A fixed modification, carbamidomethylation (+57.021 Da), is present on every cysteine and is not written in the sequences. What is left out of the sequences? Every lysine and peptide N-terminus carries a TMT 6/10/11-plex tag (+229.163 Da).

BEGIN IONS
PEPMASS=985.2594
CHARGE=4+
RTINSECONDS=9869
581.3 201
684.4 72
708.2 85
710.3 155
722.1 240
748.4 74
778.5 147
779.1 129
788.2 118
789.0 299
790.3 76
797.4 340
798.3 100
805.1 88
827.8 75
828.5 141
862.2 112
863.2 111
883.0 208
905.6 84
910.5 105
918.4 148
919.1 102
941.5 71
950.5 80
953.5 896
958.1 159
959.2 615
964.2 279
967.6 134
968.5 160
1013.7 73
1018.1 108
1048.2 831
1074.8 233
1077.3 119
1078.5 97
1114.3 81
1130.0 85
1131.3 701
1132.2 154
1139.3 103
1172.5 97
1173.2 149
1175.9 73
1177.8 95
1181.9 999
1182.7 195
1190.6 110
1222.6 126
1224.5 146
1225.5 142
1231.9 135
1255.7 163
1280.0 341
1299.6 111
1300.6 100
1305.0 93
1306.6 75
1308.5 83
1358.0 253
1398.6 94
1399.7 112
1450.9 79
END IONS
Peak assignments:
581.3: y5
710.3: y6
797.4: y7
910.5: y8
1224.5: y11
789.0: y15^2
968.5: b6
1018.1: b15^2
1074.8: b16^2
1131.3: b17^2
1181.9: b18^2
1280.0: b20^2
1450.9: b24^2
1306.6: y12-NH3
950.5: b6-H2O
684.4: a4
1358.0: b22^2 or y25^2
798.3: y7+i
1225.5: y11+i
Peptide candidates:
#1 IQLQQQQQQSCQHLGLLTPVGVGEQLSEGDYAR (very likely)
Chemical formula: C165[13C]4H274N49[15N]O56S | Precursor error: +3.3 ppm | Share of listed intensity explained: 38% | Bond coverage: 12 of 32 | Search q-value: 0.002 | Protein match: Ankyrin repeat domain-containing protein 17 (ANKRD17, O75179) | Residues: 896-928 | Taxon: Homo sapiens | Precursor neutral mass: 3937.008 Da | Order not shown by the fragments: I1-Q6, Q7-G15, P19-V20, G21-V22, G23-E24, G29-R33

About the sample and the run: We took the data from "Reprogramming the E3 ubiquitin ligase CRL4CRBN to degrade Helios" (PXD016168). In terms of species, the sample is from Homo sapiens. Recorded for this sample: run type: fraction series; strain: Jurkat; material: cells; health: T-cell acute lymphoblastic leukemia cell line; time: 4 hours; tmt channels: vehicle (DMSO) x3, ALV1 1 µM, ALV2 1 µM; fraction: 6. Protein digestion was performed with trypsin. The instrument was Orbitrap Fusion Lumos, and the fragmentation method was CID. Fragments were measured at unit resolution, so match them within 0.5 m/z.